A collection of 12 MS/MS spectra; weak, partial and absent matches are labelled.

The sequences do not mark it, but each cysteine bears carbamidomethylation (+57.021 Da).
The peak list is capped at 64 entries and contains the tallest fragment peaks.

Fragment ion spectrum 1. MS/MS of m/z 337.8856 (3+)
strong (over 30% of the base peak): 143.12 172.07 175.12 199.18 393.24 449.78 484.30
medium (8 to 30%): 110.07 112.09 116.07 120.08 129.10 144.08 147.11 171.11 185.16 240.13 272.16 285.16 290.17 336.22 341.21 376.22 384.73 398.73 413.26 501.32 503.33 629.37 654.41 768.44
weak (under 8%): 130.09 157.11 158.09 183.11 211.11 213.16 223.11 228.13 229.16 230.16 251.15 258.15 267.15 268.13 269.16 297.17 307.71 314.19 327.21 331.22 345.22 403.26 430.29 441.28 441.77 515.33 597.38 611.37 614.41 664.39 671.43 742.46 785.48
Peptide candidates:
1) LLNGLAVRR [99%]
PTMs: none; Formula: C44H82N16O11; Calculated monoisotopic mass: 1010.6349 Da; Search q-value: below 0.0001
Identified fragments:
* 112.09 = immonium R-NH3
* 143.12 = int. GL-CO
* 144.08 = int. NG-CO
* 157.11 = y1-H2O
* 158.09 = y1-NH3
* 171.11 = int. GL
* 172.07 = int. NG
* 175.12 = y1
* 199.18 = a2
* 228.13 = int. LN
* 285.16 = int. LNG
* 307.71 = y5(2+)
* 314.19 = y2-NH3
* 327.21 = int. AVR
* 331.22 = y2
* 336.22 = y6(2+)
* 341.21 = b3
* 384.73 = y7-NH3(2+)
* 393.24 = y7(2+)
* 413.26 = y3-NH3
* 430.29 = y3
* 449.78 = y8(2+)
* 484.30 = y4-NH3
* 501.32 = y4
* 597.38 = y5-NH3
* 614.41 = y5
* 654.41 = y6-NH3
* 671.43 = y6
* 768.44 = y7-NH3
* 785.48 = y7

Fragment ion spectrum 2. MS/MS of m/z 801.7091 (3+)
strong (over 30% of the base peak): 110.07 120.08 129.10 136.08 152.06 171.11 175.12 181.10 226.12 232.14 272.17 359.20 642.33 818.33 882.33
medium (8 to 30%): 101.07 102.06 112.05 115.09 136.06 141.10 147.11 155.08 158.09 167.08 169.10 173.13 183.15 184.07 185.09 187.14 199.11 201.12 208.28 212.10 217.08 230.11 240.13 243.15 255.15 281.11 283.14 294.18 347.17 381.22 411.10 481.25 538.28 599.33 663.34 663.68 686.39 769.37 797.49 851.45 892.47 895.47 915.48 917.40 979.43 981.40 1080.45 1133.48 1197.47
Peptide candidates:
1) KKSISS(+79.97)LAPTISEVGTM(+15.99)DDDGR [30%]
2) KKS(+79.97)ISSLAPTISEVGTM(+15.99)DDDGR [30%]
3) KKSIS(+79.97)SLAPTISEVGTM(+15.99)DDDGR [30%]
Too few site-determining ions to place the modification firmly.
Identified fragments for the leading candidate:
* 102.06 = immonium E
* 129.10 = b2(2+)
* 158.09 = y1-NH3
* 175.12 = y1
* 232.14 = y2
* 347.17 = y3
* 538.28 = b10-H2O(2+)
* 797.49 = b8-H3PO4
* 818.33 = y8-CH4SO
* 882.33 = y8
* 895.47 = b8
* 917.40 = y9-CH4SO
* 981.40 = y9
* 1133.48 = y11-CH4SO
* 1197.47 = y11

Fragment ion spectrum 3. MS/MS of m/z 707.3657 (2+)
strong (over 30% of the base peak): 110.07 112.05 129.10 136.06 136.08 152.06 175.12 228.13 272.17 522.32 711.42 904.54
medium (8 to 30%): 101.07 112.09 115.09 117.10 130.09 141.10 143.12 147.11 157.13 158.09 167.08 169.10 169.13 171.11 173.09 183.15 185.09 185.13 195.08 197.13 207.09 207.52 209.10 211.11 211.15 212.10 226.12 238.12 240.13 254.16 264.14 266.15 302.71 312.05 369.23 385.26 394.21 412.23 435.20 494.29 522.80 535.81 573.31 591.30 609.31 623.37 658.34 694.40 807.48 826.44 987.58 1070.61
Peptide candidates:
1) VQTT(+79.97)PLATPHLR [99%]
PTMs: phosphorylation on T4; Formula: C59H101N18O20P; Calculated monoisotopic mass: 1412.7177 Da
Identified fragments:
* 101.07 = immonium Q
* 110.07 = immonium H
* 112.09 = immonium R-NH3
* 158.09 = y1-NH3
* 175.12 = y1
* 211.11 = b2-NH3
* 228.13 = b2
* 412.23 = b4-H3PO4
* 494.29 = y9-H3PO4(2+)
* 522.32 = y4
* 623.37 = y5
* 694.40 = y6
* 807.48 = y7
* 904.54 = y8
* 987.58 = y9-H3PO4

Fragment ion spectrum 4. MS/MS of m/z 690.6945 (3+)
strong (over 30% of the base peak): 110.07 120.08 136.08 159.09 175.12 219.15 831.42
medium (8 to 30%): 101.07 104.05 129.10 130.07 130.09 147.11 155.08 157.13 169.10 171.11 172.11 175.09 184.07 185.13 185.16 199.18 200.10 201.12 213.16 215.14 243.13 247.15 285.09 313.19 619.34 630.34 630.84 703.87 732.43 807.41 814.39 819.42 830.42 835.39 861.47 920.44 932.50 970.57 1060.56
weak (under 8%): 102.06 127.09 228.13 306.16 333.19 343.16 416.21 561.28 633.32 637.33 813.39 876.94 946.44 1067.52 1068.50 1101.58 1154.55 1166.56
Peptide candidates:
1) QALLNDLNGAQAELNAMKR [90%]
PTMs: none; Formula: C86H148N28O29S; Calculated monoisotopic mass: 2069.0688 Da; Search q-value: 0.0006
Identified fragments:
* 101.07 = a1
* 102.06 = immonium E
* 104.05 = immonium M
* 172.11 = a2
* 175.12 = y1
* 200.10 = b2
* 313.19 = b3
* 619.34 = y5
* 637.33 = b6-H2O
* 732.43 = y6
* 814.39 = y15-NH3(2+)
* 861.47 = y7
* 932.50 = y8
* 1060.56 = y9

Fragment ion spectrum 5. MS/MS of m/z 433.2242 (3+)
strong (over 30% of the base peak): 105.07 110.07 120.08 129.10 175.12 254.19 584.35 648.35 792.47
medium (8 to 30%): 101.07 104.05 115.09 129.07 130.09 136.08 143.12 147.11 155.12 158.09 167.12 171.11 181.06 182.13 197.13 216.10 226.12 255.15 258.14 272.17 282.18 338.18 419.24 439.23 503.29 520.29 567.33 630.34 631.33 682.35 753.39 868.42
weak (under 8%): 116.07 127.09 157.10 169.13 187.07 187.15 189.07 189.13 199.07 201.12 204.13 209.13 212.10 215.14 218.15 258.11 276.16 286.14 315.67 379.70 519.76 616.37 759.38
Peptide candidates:
1) KMGLDADKTYR [99%]
PTMs: none; Formula: C55H92N16O18S; Calculated monoisotopic mass: 1296.6496 Da; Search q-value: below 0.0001
Identified fragments:
* 104.05 = immonium M
* 136.08 = immonium Y
* 158.09 = y1-NH3
* 175.12 = y1
* 338.18 = y2
* 439.23 = y3
* 519.76 = y9(2+)
* 567.33 = y4
* 682.35 = y5
* 753.39 = y6
* 868.42 = y7

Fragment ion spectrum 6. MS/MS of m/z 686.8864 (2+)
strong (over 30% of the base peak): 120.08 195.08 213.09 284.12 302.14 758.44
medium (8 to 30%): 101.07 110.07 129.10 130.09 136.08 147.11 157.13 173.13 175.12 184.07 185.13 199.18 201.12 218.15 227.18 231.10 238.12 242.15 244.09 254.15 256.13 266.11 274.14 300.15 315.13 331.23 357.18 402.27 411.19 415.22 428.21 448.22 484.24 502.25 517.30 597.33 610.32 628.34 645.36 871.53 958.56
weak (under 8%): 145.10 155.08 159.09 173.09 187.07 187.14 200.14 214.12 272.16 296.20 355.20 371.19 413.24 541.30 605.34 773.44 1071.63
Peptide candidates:
1) (+42.01)-STALSILQDALAK [99%]
PTMs: acetylation on the N-terminus; Formula: C60H105N15O21; Calculated monoisotopic mass: 1371.7609 Da; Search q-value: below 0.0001
Identified fragments:
* 101.07 = immonium Q
* 129.10 = y1-H2O
* 130.09 = y1-NH3
* 145.10 = int. TA-CO
* 147.11 = y1
* 155.08 = int. TA-H2O
* 157.13 = int. AL-CO
* 173.09 = int. TA
* 185.13 = int. AL
* 187.07 = int. DA
* 199.18 = int. IL-CO
* 200.14 = y2-H2O
* 201.12 = y2-NH3
* 213.09 = b2-H2O
* 218.15 = y2
* 227.18 = int. IL
* 231.10 = b2
* 242.15 = int. LQ
* 244.09 = int. QD
* 254.15 = int. ALS-H2O
* 272.16 = int. ALS
* 274.14 = a3
* 284.12 = b3-H2O
* 300.15 = int. DAL
* 302.14 = b3
* 315.13 = int. QDA
* 331.23 = y3
* 357.18 = int. LQD
* 371.19 = int. DALA
* 402.27 = y4
* 415.22 = b4
* 428.21 = int. LQDA
* 484.24 = b5-H2O
* 502.25 = b5
* 517.30 = y5
* 597.33 = b6-H2O
* 628.34 = y6-NH3
* 645.36 = y6
* 758.44 = y7
* 871.53 = y8
* 958.56 = y9
* 1071.63 = y10

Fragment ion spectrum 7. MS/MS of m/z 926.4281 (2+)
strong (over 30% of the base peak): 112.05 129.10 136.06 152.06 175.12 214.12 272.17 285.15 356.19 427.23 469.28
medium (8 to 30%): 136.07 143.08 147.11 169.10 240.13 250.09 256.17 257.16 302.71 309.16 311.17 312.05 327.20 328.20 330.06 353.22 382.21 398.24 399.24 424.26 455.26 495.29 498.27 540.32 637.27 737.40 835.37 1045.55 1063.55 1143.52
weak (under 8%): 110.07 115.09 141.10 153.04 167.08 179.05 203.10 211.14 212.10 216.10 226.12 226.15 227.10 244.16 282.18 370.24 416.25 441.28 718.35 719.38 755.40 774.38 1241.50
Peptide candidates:
1) AAAAAALAPQT(+79.97)PTPST(+79.97)PR [85%]
2) AAAAAALAPQT(+79.97)PTPS(+79.97)TPR [10%]
Too few site-determining ions to place the modification firmly.
PTMs: phosphorylation on T11 and phosphorylation on T16; Formula: C73H124N22O30P2; Calculated monoisotopic mass: 1850.8329 Da
Identified fragments for the leading candidate:
* 115.09 = a2
* 143.08 = b2
* 175.12 = y1
* 214.12 = b3
* 256.17 = int. AAL
* 257.16 = a4
* 272.17 = y2
* 282.18 = int. LAP
* 285.15 = b4
* 327.20 = int. AAAL
* 328.20 = a5
* 353.22 = int. ALAP
* 356.19 = b5
* 399.24 = a6
* 427.23 = b6
* 540.32 = b7
* 637.27 = y5
* 737.40 = y7-H3PO4
* 835.37 = y7
* 1143.52 = y10-H3PO4
* 1241.50 = y10

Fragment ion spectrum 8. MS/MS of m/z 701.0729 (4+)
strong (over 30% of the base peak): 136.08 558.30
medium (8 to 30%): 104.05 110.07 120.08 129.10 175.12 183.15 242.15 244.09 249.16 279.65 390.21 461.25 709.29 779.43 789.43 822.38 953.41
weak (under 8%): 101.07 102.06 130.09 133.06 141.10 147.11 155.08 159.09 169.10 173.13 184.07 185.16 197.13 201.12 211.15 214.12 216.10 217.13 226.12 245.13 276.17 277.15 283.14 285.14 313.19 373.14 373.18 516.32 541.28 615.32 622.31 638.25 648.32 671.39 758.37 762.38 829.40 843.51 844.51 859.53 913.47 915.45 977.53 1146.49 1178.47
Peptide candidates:
1) DQEQHALMPLYHFCMNDLPANTR [99%]
PTMs: only the fixed ones; Formula: C120H181N35O37S3; Calculated monoisotopic mass: 2800.2520 Da; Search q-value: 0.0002
Identified fragments:
* 101.07 = immonium Q
* 102.06 = immonium E
* 104.05 = immonium M
* 110.07 = immonium H
* 120.08 = immonium F
* 136.08 = immonium Y
* 141.10 = int. PA-CO
* 169.10 = int. PA
* 175.12 = y1
* 183.15 = int. PL-CO
* 211.15 = int. PL
* 216.10 = a2
* 244.09 = b2
* 249.16 = int. LY-CO
* 276.17 = y2
* 277.15 = int. LY
* 279.65 = y5(2+)
* 283.14 = int. PAN
* 285.14 = int. HF
* 373.14 = b3
* 373.18 = y3-NH3
* 390.21 = y3
* 461.25 = y4
* 541.28 = y5-NH3
* 558.30 = y5
* 638.25 = b5
* 671.39 = y6
* 709.29 = b6
* 822.38 = b7

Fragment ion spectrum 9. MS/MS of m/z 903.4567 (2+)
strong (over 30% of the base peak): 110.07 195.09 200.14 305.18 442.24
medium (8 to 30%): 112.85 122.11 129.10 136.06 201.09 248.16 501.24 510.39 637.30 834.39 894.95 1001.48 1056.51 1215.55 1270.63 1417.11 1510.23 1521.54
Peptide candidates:
1) NLNGHTINHYSIHGTK [90%]
PTMs: none; Formula: C78H120N26O24; Calculated monoisotopic mass: 1804.8969 Da; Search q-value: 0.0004
Identified fragments:
* 110.07 = immonium H
* 129.10 = y1-H2O
* 195.09 = int. GH
* 200.14 = a2
* 248.16 = y2
* 305.18 = y3
* 442.24 = y4
* 501.24 = b9(2+)
* 637.30 = b6
* 894.95 = precursor-NH3(2+)
* 1001.48 = b9
* 1056.51 = y9
* 1270.63 = y11

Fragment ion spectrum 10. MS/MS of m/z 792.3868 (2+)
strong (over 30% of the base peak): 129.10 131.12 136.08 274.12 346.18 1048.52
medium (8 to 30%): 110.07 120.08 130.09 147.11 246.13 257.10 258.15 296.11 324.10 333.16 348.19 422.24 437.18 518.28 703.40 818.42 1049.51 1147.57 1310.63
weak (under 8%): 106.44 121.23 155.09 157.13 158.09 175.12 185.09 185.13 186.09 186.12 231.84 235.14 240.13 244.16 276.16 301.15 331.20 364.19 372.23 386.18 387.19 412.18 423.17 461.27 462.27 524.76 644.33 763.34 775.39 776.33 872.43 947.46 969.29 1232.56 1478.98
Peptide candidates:
1) LCYVTEDGKIEEK [99%]
PTMs: only the fixed ones; Formula: C68H110N16O25S; Calculated monoisotopic mass: 1582.7549 Da; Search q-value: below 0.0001
Identified fragments:
* 129.10 = y1-H2O
* 130.09 = y1-NH3
* 136.08 = immonium Y
* 147.11 = y1
* 186.12 = int. GK
* 246.13 = a2
* 258.15 = y2-H2O
* 274.12 = b2
* 276.16 = y2
* 296.11 = int. CY-CO
* 301.15 = int. DGK
* 324.10 = int. CY
* 346.18 = int. YVT-H2O
* 364.19 = int. YVT
* 387.19 = y3-H2O
* 423.17 = int. CYV
* 437.18 = b3
* 518.28 = y4
* 524.76 = y9(2+)
* 703.40 = y6
* 818.42 = y7
* 947.46 = y8
* 1048.52 = y9
* 1147.57 = y10
* 1310.63 = y11

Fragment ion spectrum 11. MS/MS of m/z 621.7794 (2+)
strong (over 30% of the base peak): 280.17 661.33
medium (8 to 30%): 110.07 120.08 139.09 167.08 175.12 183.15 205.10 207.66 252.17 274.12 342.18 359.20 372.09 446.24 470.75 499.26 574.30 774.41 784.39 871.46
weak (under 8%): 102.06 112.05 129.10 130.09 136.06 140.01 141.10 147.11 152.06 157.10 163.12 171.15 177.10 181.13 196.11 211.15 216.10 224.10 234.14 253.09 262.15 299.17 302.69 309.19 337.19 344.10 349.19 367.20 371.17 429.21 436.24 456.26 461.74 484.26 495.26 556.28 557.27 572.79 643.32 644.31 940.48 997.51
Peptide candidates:
1) FGS(+79.97)PISQSPSR [99%]
PTMs: phosphorylation on S3; Formula: C50H80N15O20P; Calculated monoisotopic mass: 1241.5442 Da; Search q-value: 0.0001
Identified fragments:
* 120.08 = immonium F
* 175.12 = y1
* 177.10 = a2
* 183.15 = int. PI-CO
* 205.10 = b2
* 211.15 = int. PI
* 216.10 = int. SQ
* 262.15 = y2
* 274.12 = b3-H3PO4
* 342.18 = y3-NH3
* 344.10 = a3
* 359.20 = y3
* 371.17 = b4-H3PO4
* 372.09 = b3
* 429.21 = y4-NH3
* 436.24 = y8(2+)
* 446.24 = y4
* 470.75 = y9-H3PO4(2+)
* 484.26 = b5-H3PO4
* 499.26 = y10-H3PO4(2+)
* 556.28 = y5-H2O
* 557.27 = y5-NH3
* 572.79 = precursor-H3PO4(2+)
* 574.30 = y5
* 643.32 = y6-H2O
* 661.33 = y6
* 774.41 = y7
* 871.46 = y8
* 940.48 = y9-H3PO4
* 997.51 = y10-H3PO4

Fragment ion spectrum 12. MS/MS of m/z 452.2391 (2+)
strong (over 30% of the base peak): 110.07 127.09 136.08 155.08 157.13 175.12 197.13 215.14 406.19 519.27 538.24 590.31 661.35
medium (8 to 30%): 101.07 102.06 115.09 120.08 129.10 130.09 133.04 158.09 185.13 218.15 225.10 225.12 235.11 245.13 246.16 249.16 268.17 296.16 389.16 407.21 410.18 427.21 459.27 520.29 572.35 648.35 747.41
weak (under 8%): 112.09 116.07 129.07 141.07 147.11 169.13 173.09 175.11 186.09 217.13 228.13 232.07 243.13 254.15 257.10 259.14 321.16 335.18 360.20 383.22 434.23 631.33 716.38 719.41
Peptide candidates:
1) ELAALCAR [99%]
PTMs: only the fixed ones; Formula: C37H66N12O12S; Calculated monoisotopic mass: 902.4644 Da; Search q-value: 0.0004
Identified fragments:
* 102.06 = a1
* 112.09 = immonium R-NH3
* 133.04 = immonium C(cam)
* 157.13 = int. LA-CO
* 158.09 = y1-NH3
* 175.12 = y1
* 185.13 = int. LA
* 215.14 = a2
* 225.12 = b2-H2O
* 243.13 = b2
* 246.16 = y2
* 296.16 = b3-H2O
* 389.16 = y3-NH3
* 406.19 = y3
* 519.27 = y4
* 590.31 = y5
* 661.35 = y6

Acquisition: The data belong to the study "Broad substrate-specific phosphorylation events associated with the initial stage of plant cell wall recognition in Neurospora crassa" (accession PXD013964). Source species: Neurospora crassa. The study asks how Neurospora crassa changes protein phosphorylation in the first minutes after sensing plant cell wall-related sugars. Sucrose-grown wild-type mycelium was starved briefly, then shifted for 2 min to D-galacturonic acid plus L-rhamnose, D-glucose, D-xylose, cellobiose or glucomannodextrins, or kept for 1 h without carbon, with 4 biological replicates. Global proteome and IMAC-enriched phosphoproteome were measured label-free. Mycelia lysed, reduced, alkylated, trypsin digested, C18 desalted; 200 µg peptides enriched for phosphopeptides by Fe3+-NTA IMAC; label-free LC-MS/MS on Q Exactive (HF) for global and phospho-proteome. The digest was prepared with trypsin.